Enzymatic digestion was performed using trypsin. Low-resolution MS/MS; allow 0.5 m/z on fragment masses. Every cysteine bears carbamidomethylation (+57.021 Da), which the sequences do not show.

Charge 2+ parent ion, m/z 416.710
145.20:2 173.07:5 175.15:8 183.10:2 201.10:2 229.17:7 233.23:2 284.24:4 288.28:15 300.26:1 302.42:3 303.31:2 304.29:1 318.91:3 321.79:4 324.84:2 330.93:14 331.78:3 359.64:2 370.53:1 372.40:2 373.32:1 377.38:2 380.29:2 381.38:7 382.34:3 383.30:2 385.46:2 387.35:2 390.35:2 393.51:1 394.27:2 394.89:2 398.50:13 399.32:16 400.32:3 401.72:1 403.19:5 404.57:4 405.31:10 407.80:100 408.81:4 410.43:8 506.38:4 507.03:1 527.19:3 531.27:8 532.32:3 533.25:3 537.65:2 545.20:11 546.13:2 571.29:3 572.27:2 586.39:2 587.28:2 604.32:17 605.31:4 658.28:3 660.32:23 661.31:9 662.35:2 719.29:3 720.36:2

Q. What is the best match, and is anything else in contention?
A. ATEQDIR
How sure: 0.99
Competing matches: none close

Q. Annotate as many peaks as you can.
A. b2 173.07, y1 175.15, b3-H2O 284.24, y2 288.28, y5²⁺ 330.93, y3 403.19, precursor-H2O²⁺ 407.80, b5-H2O 527.19, y4 531.27, y4+i 532.32, b5 545.20, b5+i 546.13, b6 658.28, y5 660.32, y5+i 661.31

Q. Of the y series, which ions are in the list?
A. y1, y2, y3, y4 and y5.